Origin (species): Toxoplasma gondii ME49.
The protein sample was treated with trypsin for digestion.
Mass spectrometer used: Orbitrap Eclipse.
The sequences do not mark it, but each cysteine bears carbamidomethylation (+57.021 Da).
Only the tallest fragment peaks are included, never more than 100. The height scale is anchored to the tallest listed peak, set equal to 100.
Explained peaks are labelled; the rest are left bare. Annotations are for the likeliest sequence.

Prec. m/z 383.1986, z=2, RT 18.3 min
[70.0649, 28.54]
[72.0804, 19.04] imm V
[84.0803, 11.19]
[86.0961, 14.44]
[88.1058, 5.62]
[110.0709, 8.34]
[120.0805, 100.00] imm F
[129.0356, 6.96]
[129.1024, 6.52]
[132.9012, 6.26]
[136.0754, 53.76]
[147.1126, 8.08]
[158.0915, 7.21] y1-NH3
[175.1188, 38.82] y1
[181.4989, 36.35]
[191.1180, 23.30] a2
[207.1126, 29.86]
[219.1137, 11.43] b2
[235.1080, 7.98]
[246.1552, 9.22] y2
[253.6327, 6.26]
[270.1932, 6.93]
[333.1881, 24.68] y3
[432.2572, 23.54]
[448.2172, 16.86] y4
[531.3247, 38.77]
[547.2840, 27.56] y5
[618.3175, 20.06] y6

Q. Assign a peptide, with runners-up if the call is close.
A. FAVDSAR
Probability correct: 99%